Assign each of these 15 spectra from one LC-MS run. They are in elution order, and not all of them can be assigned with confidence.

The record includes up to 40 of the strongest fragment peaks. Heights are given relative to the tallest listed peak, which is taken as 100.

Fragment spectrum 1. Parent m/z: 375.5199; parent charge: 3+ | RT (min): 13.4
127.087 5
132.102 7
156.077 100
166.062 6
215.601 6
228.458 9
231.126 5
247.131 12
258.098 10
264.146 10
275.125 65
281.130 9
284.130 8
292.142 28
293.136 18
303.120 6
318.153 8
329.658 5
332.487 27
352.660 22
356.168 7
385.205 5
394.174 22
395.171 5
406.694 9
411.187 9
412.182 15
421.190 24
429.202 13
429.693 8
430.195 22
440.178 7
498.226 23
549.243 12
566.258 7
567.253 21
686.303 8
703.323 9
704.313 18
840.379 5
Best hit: unassigned

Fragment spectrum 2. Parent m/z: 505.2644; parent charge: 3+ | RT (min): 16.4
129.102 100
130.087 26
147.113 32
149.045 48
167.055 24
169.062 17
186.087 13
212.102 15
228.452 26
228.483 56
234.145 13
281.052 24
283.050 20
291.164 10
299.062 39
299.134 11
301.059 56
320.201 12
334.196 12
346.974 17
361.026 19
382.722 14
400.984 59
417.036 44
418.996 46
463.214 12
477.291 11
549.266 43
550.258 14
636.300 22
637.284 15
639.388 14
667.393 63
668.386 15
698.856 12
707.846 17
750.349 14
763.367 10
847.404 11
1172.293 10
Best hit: VKRPGEPNSPMSSK
Confidence in the match: near certain
Matched peaks: 129.102 is y1-H2O; 667.393 is b6; 549.266 is y5; 147.113 is y1; 130.087 is y1-NH3; 636.300 is y6; 707.846 is y13 2+; 639.388 is a6; 382.722 is b7 2+; 750.349 is y7; 234.145 is y2; 698.856 is y13-H2O 2+; 334.196 is b6 2+; 299.134 is int(PNS); 847.404 is y8

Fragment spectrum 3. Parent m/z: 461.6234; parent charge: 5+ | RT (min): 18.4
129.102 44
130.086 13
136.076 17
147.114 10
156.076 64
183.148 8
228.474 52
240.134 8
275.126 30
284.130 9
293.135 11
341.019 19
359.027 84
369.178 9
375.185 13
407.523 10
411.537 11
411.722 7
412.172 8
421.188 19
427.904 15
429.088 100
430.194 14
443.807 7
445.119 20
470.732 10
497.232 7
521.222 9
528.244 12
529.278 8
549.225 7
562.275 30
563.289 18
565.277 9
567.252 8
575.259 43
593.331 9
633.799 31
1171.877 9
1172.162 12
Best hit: unknown

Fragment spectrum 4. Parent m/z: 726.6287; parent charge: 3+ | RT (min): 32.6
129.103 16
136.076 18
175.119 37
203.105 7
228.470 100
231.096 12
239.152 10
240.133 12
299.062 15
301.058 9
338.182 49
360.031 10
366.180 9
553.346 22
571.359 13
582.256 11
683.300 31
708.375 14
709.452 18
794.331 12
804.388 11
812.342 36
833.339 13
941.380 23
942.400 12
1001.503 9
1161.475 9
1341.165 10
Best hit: QKFNDSEGDDTEETEDYR
Confidence in the match: very likely
Matched peaks: 338.182 is y2; 175.119 is y1; 812.342 is y6; 683.300 is y5; 941.380 is y7; 136.076 is imm Y; 794.331 is y6-H2O; 231.096 is int(TE); 240.133 is b2-NH3; 582.256 is y4; 239.152 is b2-H2O

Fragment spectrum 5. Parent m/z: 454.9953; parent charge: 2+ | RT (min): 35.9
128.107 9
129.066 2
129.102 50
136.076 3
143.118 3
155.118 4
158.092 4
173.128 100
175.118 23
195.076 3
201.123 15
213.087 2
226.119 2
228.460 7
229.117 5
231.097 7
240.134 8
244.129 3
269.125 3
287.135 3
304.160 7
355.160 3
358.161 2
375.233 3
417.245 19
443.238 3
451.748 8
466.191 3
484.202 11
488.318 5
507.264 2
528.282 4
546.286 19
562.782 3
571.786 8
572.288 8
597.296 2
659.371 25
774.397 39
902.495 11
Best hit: unassigned
Some peaks fit a peptide that may have been co-isolated: TVEEKDLEIER, charge 3, m/z 454.24; its peaks: 175.118 is y1; 201.123 is b2; 304.160 is y2; 417.245 is y3; 546.286 is y4; 659.371 is y5; 774.397 is y6; 902.495 is y7

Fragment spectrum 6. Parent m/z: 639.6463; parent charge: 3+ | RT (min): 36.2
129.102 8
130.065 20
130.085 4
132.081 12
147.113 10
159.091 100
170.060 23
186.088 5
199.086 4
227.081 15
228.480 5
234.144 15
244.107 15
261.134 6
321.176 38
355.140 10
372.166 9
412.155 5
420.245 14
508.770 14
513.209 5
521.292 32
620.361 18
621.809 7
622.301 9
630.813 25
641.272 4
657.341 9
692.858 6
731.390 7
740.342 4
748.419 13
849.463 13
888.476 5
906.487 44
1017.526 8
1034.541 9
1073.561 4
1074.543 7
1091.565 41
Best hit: no peptide assigned

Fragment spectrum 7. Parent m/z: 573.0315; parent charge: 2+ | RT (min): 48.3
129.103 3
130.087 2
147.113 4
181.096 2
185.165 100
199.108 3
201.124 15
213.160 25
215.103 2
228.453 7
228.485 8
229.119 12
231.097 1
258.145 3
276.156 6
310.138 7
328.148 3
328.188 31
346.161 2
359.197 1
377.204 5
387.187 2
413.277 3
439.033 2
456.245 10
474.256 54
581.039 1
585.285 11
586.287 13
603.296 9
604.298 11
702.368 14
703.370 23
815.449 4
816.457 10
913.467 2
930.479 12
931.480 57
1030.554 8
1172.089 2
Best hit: no peptide assigned

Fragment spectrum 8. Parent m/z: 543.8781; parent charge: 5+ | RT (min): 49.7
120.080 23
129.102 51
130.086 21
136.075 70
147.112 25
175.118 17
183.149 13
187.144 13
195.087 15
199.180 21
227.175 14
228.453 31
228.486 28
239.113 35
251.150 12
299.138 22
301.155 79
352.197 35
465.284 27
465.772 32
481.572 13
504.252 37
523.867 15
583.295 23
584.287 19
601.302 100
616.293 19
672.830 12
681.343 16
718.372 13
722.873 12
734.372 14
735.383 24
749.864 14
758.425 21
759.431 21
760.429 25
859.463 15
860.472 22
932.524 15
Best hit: THMSSCRVDKPSEIVDVGDKVWVK
Confidence in the match: toss-up
Matched peaks: 129.102 is y1-H2O; 239.113 is b2; 465.772 is y8 2+; 147.112 is y1; 130.086 is y1-NH3
Looks chimeric with: TIHLPEQLKEDGTLPTNNR, charge 4, m/z 544.79; its peaks: 175.118 is y1; 352.197 is b3; 465.284 is b4; 504.252 is y4; 601.302 is y5; 932.524 is b8

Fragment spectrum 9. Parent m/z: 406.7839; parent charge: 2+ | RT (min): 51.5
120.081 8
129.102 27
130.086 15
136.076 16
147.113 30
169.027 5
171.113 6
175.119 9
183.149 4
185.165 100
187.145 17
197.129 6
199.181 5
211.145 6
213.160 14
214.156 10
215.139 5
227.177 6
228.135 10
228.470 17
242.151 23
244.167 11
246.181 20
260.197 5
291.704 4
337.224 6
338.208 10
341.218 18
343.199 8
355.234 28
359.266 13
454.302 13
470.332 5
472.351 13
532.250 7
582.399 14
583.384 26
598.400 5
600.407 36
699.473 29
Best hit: LVQLLVK
Confidence in the match: very likely
Matched peaks: 185.165 is a2; 600.407 is y5; 147.113 is y1; 699.473 is y6; 355.234 is int(QLL); 129.102 is y1-H2O; 583.384 is y5-NH3; 242.151 is int(QL); 246.181 is y2; 341.218 is b3; 130.086 is y1-NH3; 213.160 is b2; 472.351 is y4; 359.266 is y3; 454.302 is b4; 228.135 is int(VQ); 214.156 is int(QL-CO); 227.177 is int(LL); 199.181 is int(LL-CO)

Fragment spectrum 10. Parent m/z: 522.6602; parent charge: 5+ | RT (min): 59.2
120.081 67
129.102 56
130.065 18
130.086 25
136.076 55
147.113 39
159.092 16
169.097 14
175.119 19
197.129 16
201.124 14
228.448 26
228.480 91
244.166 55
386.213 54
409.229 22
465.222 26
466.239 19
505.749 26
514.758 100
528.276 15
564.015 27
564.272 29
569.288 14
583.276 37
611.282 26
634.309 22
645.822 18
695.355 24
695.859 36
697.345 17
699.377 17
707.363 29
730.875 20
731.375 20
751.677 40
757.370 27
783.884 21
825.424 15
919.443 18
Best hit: [-17.0265]-QRVEDFNRHLDTLTEHYDIPK
Confidence in the match: very likely
Matched peaks: 514.758 is b8 2+; 120.081 is imm F; 129.102 is y1-H2O; 244.166 is y2; 136.076 is imm Y; 751.677 is b18 3+; 147.113 is y1; 583.276 is b9 2+; 505.749 is b8-H2O 2+; 465.222 is b11 3+; 611.282 is b5; 130.086 is y1-NH3; 919.443 is b15 2+; 697.345 is b11 2+

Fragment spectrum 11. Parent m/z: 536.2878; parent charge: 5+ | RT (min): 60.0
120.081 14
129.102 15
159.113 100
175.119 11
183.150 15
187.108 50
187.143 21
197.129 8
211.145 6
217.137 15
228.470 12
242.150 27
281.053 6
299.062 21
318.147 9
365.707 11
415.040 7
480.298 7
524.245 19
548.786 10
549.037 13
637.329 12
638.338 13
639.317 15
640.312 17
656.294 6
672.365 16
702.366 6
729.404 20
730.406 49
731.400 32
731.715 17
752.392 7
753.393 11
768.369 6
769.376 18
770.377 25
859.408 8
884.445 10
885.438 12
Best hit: SVLSVPNKDVVHMQNDVERLEIR
Confidence in the match: toss-up
Matched peaks: 159.113 is a2; 187.108 is b2; 770.377 is y12 2+; 175.119 is y1

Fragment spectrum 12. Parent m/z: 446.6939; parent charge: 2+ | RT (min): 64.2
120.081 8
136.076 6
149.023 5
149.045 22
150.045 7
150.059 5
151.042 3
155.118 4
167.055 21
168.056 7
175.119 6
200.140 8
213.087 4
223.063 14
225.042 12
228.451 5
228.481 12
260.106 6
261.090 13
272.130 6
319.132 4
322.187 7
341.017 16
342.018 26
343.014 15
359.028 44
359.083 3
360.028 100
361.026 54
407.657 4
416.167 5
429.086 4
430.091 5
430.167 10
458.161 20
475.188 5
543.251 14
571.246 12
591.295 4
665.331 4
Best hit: none found

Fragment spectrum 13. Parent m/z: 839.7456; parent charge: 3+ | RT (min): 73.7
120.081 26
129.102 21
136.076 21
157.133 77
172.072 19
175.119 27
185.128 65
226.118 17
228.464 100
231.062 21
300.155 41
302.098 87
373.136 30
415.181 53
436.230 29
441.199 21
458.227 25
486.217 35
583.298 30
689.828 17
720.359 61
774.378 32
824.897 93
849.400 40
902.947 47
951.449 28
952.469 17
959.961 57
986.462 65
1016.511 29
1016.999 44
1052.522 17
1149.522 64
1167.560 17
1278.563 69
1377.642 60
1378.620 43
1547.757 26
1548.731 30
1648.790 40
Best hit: unidentified

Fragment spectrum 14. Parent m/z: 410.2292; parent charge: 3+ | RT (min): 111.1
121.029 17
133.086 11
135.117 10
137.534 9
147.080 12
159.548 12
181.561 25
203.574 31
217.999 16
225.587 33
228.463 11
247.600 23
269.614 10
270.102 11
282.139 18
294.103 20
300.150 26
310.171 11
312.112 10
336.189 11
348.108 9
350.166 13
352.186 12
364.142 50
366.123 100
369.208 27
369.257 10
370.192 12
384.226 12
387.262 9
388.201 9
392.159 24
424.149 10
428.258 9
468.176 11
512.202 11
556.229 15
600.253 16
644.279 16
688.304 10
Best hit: unknown

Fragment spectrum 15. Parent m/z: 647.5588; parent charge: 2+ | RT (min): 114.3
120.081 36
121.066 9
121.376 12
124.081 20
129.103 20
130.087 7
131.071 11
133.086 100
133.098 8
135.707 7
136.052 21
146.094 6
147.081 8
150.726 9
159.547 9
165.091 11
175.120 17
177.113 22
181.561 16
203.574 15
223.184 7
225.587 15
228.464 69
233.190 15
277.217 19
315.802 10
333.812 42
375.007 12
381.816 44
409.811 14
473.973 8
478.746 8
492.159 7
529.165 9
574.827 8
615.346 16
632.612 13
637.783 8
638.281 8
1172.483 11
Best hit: none found

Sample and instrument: The analysed material came from Homo sapiens. Experimental condition: strain: HEK-293T; material: nuclear extract; extract: mNeonGreen-Trap immunoprecipitation. The proteins underwent trypsin digestion. Which instrument and fragmentation? Orbitrap Exploris 480 and HCD.